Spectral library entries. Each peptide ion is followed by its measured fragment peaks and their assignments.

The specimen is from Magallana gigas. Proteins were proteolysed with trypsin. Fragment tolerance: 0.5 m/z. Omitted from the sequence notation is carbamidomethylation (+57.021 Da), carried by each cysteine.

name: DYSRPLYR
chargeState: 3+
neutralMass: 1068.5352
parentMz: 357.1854
mass: [136.15, 143.19, 147.17, 170.14, 171.16, 235.25, 244.23, 251.19, 252.29, 261.43, 263.23, 267.24, 268.09, 269.08, 274.81, 279.17, 288.35, 312.48, 317.34, 318.32, 319.11, 320.00, 331.49, 334.97, 337.67, 338.42, 339.43, 340.33, 341.22, 342.00, 344.00, 345.48, 347.07, 348.05, 348.83, 350.65, 351.37, 362.41, 367.85, 376.42, 377.32, 396.42, 397.36, 408.97, 411.93, 416.56, 417.41, 419.34, 430.50, 435.51, 436.77, 448.91, 450.12, 451.28, 452.29, 470.47, 475.39, 477.88, 478.92, 485.87, 504.16, 548.32, 638.31]
intensity: [17, 12, 11, 12, 12, 81, 15, 209, 21, 16, 77, 15, 17, 24, 44, 131, 10, 12, 90, 16, 17, 22, 23, 11, 11, 29, 62, 23, 10, 11, 15, 179, 26, 128, 33, 63, 78, 25, 29, 94, 12, 999, 12, 43, 13, 18, 12, 16, 16, 93, 22, 80, 45, 266, 18, 11, 12, 31, 11, 36, 15, 18, 14]
assignment: [null, null, null, null, null, null, null, "a2", null, null, null, null, null, null, "y4(2+)", "b2", null, null, null, null, null, null, null, null, null, null, null, null, null, null, null, null, null, "b3-H2O", null, null, null, null, null, null, null, "y6(2+)", null, null, null, null, null, null, null, null, null, null, null, "y3", "y3 iso1", null, null, "y7(2+)", null, null, null, null, null]
Confidence in the match: fairly high, 95%

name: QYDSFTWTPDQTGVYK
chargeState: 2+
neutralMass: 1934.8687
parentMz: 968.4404
mass: [310.34, 389.24, 390.11, 466.34, 477.23, 567.43, 596.22, 606.33, 607.29, 623.29, 624.33, 641.35, 651.32, 680.69, 689.46, 695.39, 696.43, 706.35, 707.31, 708.40, 724.30, 725.30, 726.30, 742.32, 743.33, 761.60, 773.71, 782.32, 800.24, 810.48, 845.95, 847.92, 865.28, 875.35, 878.14, 881.22, 882.37, 886.75, 891.44, 892.48, 893.37, 894.39, 895.50, 900.63, 907.46, 908.46, 909.45, 910.36, 911.31, 912.34, 921.18, 924.53, 928.43, 929.41, 930.39, 936.72, 937.50, 938.13, 941.80, 942.49, 943.21, 950.73, 951.49, 952.70, 959.63, 960.55, 991.46, 993.35, 994.45, 995.38, 1001.47, 1008.44, 1009.48, 1010.45, 1011.39, 1012.40, 1013.35, 1029.47, 1030.48, 1115.55, 1123.10, 1141.18, 1177.40, 1178.05, 1178.70, 1194.55, 1195.57, 1196.63, 1223.55, 1230.47, 1295.65, 1296.61, 1297.59, 1442.73, 1443.69, 1529.81, 1530.74, 1626.75, 1644.67, 1645.74]
intensity: [39, 25, 19, 22, 37, 23, 26, 52, 30, 34, 24, 36, 19, 19, 20, 66, 34, 24, 161, 49, 68, 106, 45, 46, 23, 24, 25, 21, 21, 21, 26, 21, 24, 33, 22, 25, 24, 21, 25, 40, 184, 93, 41, 31, 999, 444, 55, 112, 100, 27, 20, 20, 133, 86, 23, 21, 29, 19, 32, 19, 20, 292, 320, 39, 829, 102, 32, 54, 76, 30, 21, 897, 373, 61, 159, 144, 29, 114, 80, 30, 24, 21, 36, 22, 21, 321, 200, 44, 22, 23, 306, 183, 64, 34, 36, 48, 62, 47, 31, 30]
assignment: [null, "b3-H2O", null, "y4", "b4-NH3", "y5", null, null, null, "b5-H2O", null, "b5", null, null, null, "y6", "y6 iso1", null, null, null, "b6-H2O", "b6-NH3", "b6-NH3 iso1", "b6", "b6 iso1", null, null, null, null, "y7", null, null, null, null, null, null, null, null, null, null, null, null, null, null, "y8", "y8 iso1", null, "b7-H2O", null, null, null, null, "b7", "b7 iso1", null, null, null, null, null, null, null, null, null, null, "prec-H2O(2+)", null, "y9-NH3", null, null, null, "a8", "y9", "y9 iso1", null, "b8-H2O", null, null, "b8", "b8 iso1", null, null, null, null, null, null, "y10", "y10 iso1", null, "b10-H2O", null, "y11", "y11 iso1", null, "y12", "y12 iso1", "y13", null, null, null, null]
Confidence in the match: high, 99%

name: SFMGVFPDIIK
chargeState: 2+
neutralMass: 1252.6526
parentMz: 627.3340
mass: [207.14, 235.13, 260.21, 277.24, 321.18, 345.38, 405.26, 423.20, 433.27, 446.30, 476.31, 477.30, 494.31, 501.23, 504.25, 505.18, 506.49, 509.32, 510.26, 510.93, 516.39, 521.45, 522.23, 523.24, 529.29, 538.20, 544.46, 553.34, 556.45, 559.99, 562.91, 567.23, 582.37, 583.38, 584.17, 585.37, 586.38, 589.21, 590.17, 591.27, 592.11, 596.48, 599.45, 600.49, 605.27, 605.89, 608.54, 609.39, 610.29, 615.05, 615.87, 617.54, 618.48, 637.38, 646.28, 651.13, 661.43, 662.43, 669.35, 688.68, 698.38, 702.27, 703.23, 707.31, 721.10, 731.63, 732.47, 733.49, 736.33, 744.32, 761.47, 767.78, 768.49, 774.33, 775.29, 809.67, 817.59, 818.55, 820.48, 826.31, 827.33, 831.53, 832.49, 833.54, 847.81, 848.49, 853.58, 865.44, 888.52, 889.50, 902.49, 903.45, 919.53, 920.47, 977.45, 994.43, 1012.45, 1019.57, 1020.53, 1107.56]
intensity: [76, 81, 52, 62, 44, 56, 79, 57, 49, 47, 216, 50, 123, 53, 189, 57, 148, 45, 363, 132, 147, 50, 409, 88, 45, 51, 71, 52, 77, 123, 45, 48, 48, 63, 50, 334, 49, 63, 49, 68, 73, 59, 61, 143, 48, 55, 161, 438, 124, 119, 160, 292, 301, 190, 162, 71, 95, 53, 118, 93, 52, 155, 138, 51, 48, 47, 999, 273, 162, 453, 129, 142, 59, 62, 48, 50, 180, 71, 53, 52, 52, 182, 63, 60, 49, 76, 51, 75, 443, 158, 67, 47, 84, 56, 45, 46, 88, 227, 91, 52]
assignment: ["a2", "b2", "y2", null, null, null, "b4-H2O", "b4", null, null, null, null, null, null, "b5-H2O", "b5-H2O iso1", null, null, "y9(2+)", null, null, null, "b5", "b5 iso1", null, null, null, null, null, null, null, null, null, null, null, "y5", "y5 iso1", null, null, null, null, null, null, null, null, null, null, null, null, null, null, null, "prec-H2O(2+)", null, null, null, null, null, "b6", null, null, null, null, null, null, null, "y6", "y6 iso1", null, null, null, null, null, null, null, null, null, null, null, null, null, "y7", "y7 iso1", null, null, null, null, null, "y8", "y8 iso1", null, null, null, null, null, "b9", null, "y9", "y9 iso1", "b10"]
Confidence in the match: high, 99%